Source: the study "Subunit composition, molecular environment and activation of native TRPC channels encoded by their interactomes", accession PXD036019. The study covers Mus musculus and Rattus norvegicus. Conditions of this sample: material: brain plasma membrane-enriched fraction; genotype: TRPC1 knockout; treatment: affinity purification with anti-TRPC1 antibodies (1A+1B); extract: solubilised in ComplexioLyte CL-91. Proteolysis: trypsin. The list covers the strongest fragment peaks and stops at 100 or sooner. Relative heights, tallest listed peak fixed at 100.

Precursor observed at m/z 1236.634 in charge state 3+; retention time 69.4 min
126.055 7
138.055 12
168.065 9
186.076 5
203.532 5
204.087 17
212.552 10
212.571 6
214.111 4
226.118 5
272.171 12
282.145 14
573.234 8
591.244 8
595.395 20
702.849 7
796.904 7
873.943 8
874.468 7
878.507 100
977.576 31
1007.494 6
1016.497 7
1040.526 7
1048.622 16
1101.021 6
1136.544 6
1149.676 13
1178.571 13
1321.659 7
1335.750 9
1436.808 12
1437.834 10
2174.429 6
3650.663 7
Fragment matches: 272.171 y2 +PR, 595.395 y5 +PLL, 878.507 y8 +PGE, 977.576 y9 +V, 1048.622 y10 +A, 1149.676 y11 +T, 1335.750 y13 +VS, 1436.808 y14 +T, 1101.021 b23++, 1136.544 b24++ +A, 591.244 b6-H2O, 1321.659 b28-H2O++, 282.145 internal PPS, 1437.834 y14 M+1
Top candidate: ETGGTYPPSPPPHSSPTPAATVAATVSTAVPGEPLLPR
How sure: 60%
Competing matches: anything else (confidence 40%)
Observed mass: 3706.880 Da